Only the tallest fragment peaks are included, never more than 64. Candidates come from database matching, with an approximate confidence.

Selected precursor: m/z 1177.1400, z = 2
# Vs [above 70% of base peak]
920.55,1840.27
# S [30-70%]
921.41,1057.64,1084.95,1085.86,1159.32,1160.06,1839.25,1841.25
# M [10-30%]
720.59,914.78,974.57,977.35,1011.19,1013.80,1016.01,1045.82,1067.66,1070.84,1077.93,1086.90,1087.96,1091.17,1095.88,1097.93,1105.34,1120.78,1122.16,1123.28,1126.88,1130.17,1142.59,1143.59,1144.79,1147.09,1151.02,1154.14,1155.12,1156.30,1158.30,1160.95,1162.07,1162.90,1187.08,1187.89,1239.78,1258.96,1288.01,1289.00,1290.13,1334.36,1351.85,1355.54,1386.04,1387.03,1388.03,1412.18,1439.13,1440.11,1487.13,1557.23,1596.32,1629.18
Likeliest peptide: DLTSGTLAGVAQLLVGHPFDTIK - 0.90
Modifications: none | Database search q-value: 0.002
Peak identities: {"720.59": "y_6", "914.78": "y_8", "1013.80": "y_9", "1126.88": "y_10", "1239.78": "y_11", "1439.13": "y_13"}

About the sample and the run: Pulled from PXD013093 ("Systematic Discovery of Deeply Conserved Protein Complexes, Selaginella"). Taxonomy: Selaginella moellendorffii. Recorded for this sample: run type: fraction series; material: green tissue; extract: native protein extract, size exclusion chromatography; fraction: SEC fraction 20. Protease used: trypsin. The experiment used Orbitrap Fusion Lumos as its mass spectrometer. Fragment masses are of low resolution, good to about 0.5 m/z.